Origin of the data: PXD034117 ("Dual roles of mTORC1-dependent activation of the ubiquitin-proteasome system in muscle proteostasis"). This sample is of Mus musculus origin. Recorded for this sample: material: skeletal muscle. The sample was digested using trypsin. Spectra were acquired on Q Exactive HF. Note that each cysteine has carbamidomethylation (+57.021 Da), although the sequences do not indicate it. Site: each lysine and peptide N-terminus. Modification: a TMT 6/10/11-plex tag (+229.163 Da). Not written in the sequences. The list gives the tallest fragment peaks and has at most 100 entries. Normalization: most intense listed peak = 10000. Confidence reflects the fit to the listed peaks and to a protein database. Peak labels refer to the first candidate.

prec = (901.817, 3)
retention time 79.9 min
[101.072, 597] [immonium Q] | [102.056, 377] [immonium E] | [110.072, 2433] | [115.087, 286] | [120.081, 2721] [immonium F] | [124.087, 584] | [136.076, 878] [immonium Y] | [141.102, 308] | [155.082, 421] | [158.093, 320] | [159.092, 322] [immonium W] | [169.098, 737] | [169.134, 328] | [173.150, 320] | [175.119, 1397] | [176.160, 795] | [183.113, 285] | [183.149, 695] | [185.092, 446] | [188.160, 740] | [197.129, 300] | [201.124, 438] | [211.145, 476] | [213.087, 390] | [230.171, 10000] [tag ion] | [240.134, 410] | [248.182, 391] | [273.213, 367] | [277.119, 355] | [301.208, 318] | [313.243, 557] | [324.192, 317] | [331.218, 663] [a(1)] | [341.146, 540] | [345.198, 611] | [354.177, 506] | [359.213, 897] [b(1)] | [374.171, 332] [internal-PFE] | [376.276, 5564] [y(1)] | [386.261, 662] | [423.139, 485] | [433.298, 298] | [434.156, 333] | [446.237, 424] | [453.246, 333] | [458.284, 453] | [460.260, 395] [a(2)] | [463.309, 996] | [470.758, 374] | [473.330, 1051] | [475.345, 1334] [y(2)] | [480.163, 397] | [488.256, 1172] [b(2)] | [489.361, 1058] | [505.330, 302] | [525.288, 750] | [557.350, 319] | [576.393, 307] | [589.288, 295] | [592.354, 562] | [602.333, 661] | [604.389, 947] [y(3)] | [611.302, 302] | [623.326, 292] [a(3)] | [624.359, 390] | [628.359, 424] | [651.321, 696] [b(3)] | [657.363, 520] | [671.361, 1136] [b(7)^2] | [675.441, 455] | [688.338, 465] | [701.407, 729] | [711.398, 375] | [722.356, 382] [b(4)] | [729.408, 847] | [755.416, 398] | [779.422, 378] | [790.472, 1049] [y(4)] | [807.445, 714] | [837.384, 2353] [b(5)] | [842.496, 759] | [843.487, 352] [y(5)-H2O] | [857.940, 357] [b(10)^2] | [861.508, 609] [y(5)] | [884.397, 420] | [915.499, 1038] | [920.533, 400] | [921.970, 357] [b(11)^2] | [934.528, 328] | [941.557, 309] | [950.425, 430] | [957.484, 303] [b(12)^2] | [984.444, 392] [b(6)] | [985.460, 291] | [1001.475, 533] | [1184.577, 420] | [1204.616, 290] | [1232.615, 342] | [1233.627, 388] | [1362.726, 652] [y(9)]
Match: EEYADFKPFEQAWEVK
Probability: 99%
Chemical formula: C119[13C]12H190N23[15N]3O35
Calculated mass: 2702.4201 Da
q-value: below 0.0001
From protein: Reticulon-4 (Rtn4, Q99P72)
Location: 365-380
Taxon: Mus musculus
Measured neutral mass: 2702.429 Da
Order taken from the database: P8-E10